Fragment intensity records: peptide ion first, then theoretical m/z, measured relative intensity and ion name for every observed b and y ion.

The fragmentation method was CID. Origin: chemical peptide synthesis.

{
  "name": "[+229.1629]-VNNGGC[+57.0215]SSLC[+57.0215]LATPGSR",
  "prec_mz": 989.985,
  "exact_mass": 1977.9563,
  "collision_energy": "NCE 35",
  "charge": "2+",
  "mz": [329.2386,416.2252,443.2816,517.2729,557.3245,588.3100,614.3459,654.8054,671.3674,683.3161,701.3940,768.8483,825.8698,831.3981,861.4247,918.4301,974.5088,1005.4621,1061.5408,1118.5461,1148.5729,1278.5768,1308.6035,1365.6250,1391.6609,1422.6464,1462.6980,1536.6893,1563.7457,1650.7323,1717.8199,1804.8519],
  "h": [0.20,1.00,0.23,0.41,0.27,0.36,0.20,0.02,0.16,0.03,0.34,0.01,0.03,0.37,0.53,0.29,0.30,0.27,0.25,0.41,0.33,0.43,0.15,0.21,0.43,0.45,0.70,0.31,0.92,0.68,0.01,0.17],
  "annotation": ["b1","y4","b2","y5","b3","y6","b4","y12^2","b5","y13^2","y7","y15^2","y16^2","b6","y8","b7","y9","b8","y10","b9","y11","b10","y12","y13","b11","y14","b12","y15","b13","y16","b15","b16"]
}

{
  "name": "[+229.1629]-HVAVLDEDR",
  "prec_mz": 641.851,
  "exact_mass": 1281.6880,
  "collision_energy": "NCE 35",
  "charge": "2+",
  "mz": [290.1459,367.2291,419.1885,432.7607,466.2975,497.2820,534.2155,537.3347,554.7955,636.4031,647.2995,746.3679,749.4871,817.4050,864.5141,916.4734,993.5566,1108.5836],
  "h": [0.39,0.35,0.69,0.07,0.32,0.01,0.06,0.34,0.08,0.12,0.03,0.12,0.17,0.49,1.00,0.49,0.45,0.60],
  "annotation": ["y2","b1","y3","b6^2","b2","b7^2","y4","b3","b8^2","b4","y5","y6","b5","y7","b6","y8","b7","b8"]
}

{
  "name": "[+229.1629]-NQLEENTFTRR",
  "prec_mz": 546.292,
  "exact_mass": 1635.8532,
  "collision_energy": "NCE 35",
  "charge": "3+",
  "mz": [175.1190,216.6375,290.1717,331.2201,340.6956,344.2131,397.7170,432.2677,462.2383,472.2717,526.7596,579.3362,583.3016,585.3558,647.3309,680.3839,714.3984,731.8781,794.4268,843.4410,923.4694,957.4839,1058.5316,1306.6477],
  "h": [0.13,0.03,0.04,0.03,0.08,0.09,1.00,0.07,0.86,0.46,0.04,0.07,0.05,0.34,0.06,0.04,0.67,0.43,0.03,0.43,0.01,0.07,0.03,0.01],
  "annotation": ["y1","y3^2","y4^2","y2","y5^2","b1","y6^2","y3","y7^2","b2","y8^2","y4","y9^2","b3","y10^2","y5","b4","b10^2","y6","b5","y7","b6","b7","b9"]
}

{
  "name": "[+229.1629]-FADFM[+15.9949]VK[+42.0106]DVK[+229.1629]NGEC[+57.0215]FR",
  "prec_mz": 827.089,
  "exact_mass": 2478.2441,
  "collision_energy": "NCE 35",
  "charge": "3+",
  "mz": [377.2386,448.2757,482.2180,563.3027,570.2951,611.2606,619.8293,621.3073,668.2820,677.3428,710.3711,762.3955,782.3250,811.9297,849.4705,857.4065,885.4474,906.4919,935.0027,956.4749,958.9816,999.5240,1016.4951,1052.0137,1079.5393,1126.5804,1139.5829,1153.0735,1238.6514,1241.6074,1353.6782],
  "h": [0.04,0.03,0.09,0.37,0.03,0.05,1.00,0.16,0.06,0.07,0.05,0.06,0.09,0.05,0.04,0.03,0.01,0.04,0.01,0.03,0.35,0.12,0.03,0.05,0.03,0.03,0.04,0.08,0.02,0.14,0.03],
  "annotation": ["b1","b2","y3","b3","y7^2","y4","y8^2","b8^2","y5","y9^2","b4","y10^2","y6","y11^2","b10^2","b5","y12^2","b11^2","b12^2","b6","y13^2","b13^2","y14^2","y15^2","b14^2","b7","y7","b15^2","y8","b8","y9"]
}

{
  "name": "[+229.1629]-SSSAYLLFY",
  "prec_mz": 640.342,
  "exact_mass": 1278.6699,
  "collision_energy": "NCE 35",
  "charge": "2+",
  "mz": [329.1496,442.2336,555.3177,562.3034,725.3668,838.4508,951.5349,963.4822,1098.6033],
  "h": [0.54,0.09,0.06,0.03,0.11,0.34,1.00,0.08,0.03],
  "annotation": ["y2","y3","y4","b4","b5","b6","b7","y8","b8"]
}

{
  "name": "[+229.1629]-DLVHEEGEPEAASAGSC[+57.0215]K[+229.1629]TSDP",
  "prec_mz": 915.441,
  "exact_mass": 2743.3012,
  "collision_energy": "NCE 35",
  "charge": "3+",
  "mz": [569.7825,682.8302,694.4086,718.3488,753.8673,776.4351,797.3834,803.8826,823.4511,832.9019,861.4126,1080.5193,1138.5577,1151.5564,1238.5884],
  "h": [0.67,0.50,0.17,0.67,1.00,0.33,0.33,0.67,0.67,0.83,0.83,0.50,1.00,0.33,0.33],
  "annotation": ["b8^2","b10^2","b4","b11^2","b12^2","y5","b13^2","y14^2","b5","b14^2","b15^2","y8","b8","y9","y10"]
}

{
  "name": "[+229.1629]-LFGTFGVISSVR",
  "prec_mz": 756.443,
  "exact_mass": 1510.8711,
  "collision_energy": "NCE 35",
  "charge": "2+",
  "mz": [274.1874,343.2543,359.2163,361.2194,448.2514,490.3227,547.3442,561.3355,585.3193,648.3918,660.4039,717.4254,795.4603,852.4817,864.4938,951.5501,965.5414,1022.5629,1064.6342,1151.6663,1169.6313,1238.6982,1337.7666],
  "h": [0.02,0.53,0.02,0.03,0.10,0.30,0.16,0.11,0.02,0.20,0.09,0.28,0.13,0.31,0.21,0.48,0.14,0.58,0.27,0.16,1.00,0.08,0.08],
  "annotation": ["y2","b1","y7^2","y3","y4","b2","b3","y5","y11^2","b4","y6","y7","b5","b6","y8","b7","y9","y10","b8","b9","y11","b10","b11"]
}

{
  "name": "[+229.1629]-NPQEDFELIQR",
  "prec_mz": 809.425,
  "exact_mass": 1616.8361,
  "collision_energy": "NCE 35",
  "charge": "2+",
  "mz": [303.1775,329.6978,344.2131,416.2616,441.2659,529.3456,569.3245,589.2960,637.8224,658.3882,698.3671,805.4567,813.3940,920.4836,960.4624,1049.5262,1089.5050,1177.5848,1202.5891,1274.6376,1315.6731,1443.7317],
  "h": [0.02,0.01,0.54,0.04,0.02,0.56,0.09,0.01,0.07,0.05,0.22,0.09,0.12,0.19,0.08,0.10,0.37,0.03,0.20,1.00,0.14,0.11],
  "annotation": ["y2","y5^2","b1","y3","b2","y4","b3","y9^2","y10^2","y5","b4","y6","b5","y7","b6","y8","b7","y9","b8","y10","b9","b10"]
}